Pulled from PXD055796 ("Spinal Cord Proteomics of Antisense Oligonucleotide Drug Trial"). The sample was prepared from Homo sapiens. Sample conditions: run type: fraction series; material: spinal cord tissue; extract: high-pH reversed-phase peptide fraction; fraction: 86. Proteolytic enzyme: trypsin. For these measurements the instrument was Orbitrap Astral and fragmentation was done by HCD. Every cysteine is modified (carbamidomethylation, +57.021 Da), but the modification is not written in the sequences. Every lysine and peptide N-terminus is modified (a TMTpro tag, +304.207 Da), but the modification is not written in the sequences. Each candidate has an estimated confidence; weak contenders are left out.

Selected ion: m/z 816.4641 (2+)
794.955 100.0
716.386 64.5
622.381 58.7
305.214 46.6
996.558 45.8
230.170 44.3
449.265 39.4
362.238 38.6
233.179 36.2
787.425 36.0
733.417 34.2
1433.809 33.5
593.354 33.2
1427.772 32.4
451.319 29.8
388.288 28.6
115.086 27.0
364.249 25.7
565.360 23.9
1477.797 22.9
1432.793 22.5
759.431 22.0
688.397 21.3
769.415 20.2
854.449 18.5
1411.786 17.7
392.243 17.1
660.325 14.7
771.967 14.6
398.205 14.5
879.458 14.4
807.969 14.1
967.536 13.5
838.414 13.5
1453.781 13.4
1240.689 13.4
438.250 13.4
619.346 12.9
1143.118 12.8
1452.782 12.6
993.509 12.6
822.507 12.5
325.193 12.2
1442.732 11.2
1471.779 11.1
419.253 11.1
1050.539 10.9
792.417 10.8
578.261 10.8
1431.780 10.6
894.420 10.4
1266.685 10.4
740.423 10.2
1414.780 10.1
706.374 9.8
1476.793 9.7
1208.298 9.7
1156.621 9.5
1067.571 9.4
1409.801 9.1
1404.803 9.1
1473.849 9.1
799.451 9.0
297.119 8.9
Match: SSR(+0.98)SSSLGNK (0.80)
Peak assignments:
794.955 100.0 [unknown]
716.386 64.5 [unknown]
622.381 58.7 [y3]
305.214 46.6 [tag ion]
996.558 45.8 [y7]
230.170 44.3 [unknown]
449.265 39.4 [unknown]
362.238 38.6 [unknown]
233.179 36.2 [unknown]
787.425 36.0 [unknown]
733.417 34.2 [unknown]
1433.809 33.5 [unknown]
593.354 33.2 [unknown]
1427.772 32.4 [unknown]
451.319 29.8 [y1]
388.288 28.6 [unknown]
115.086 27.0 [unknown]
364.249 25.7 [a1]
565.360 23.9 [y2]
1477.797 22.9 [unknown]
1432.793 22.5 [unknown]
759.431 22.0 [unknown]
688.397 21.3 [unknown]
769.415 20.2 [unknown]
854.449 18.5 [unknown]
1411.786 17.7 [unknown]
392.243 17.1 [b1]
660.325 14.7 [unknown]
771.967 14.6 [unknown]
398.205 14.5 [unknown]
879.458 14.4 [b6-H2O]
807.969 14.1 [unknown]
967.536 13.5 [unknown]
838.414 13.5 [unknown]
1453.781 13.4 [unknown]
1240.689 13.4 [y9]
438.250 13.4 [unknown]
619.346 12.9 [b3-NH3]
1143.118 12.8 [unknown]
1452.782 12.6 [unknown]
993.509 12.6 [b7-NH3]
822.507 12.5 [y5]
325.193 12.2 [unknown]
1442.732 11.2 [unknown]
1471.779 11.1 [unknown]
419.253 11.1 [unknown]
1050.539 10.9 [b8-NH3]
792.417 10.8 [b5-H2O]
578.261 10.8 [unknown]
1431.780 10.6 [unknown]
894.420 10.4 [unknown]
1266.685 10.4 [unknown]
740.423 10.2 [unknown]
1414.780 10.1 [unknown]
706.374 9.8 [b4-NH3]
1476.793 9.7 [unknown]
1208.298 9.7 [unknown]
1156.621 9.5 [unknown]
1067.571 9.4 [b8]
1409.801 9.1 [unknown]
1404.803 9.1 [unknown]
1473.849 9.1 [unknown]
799.451 9.0 [unknown]
297.119 8.9 [unknown]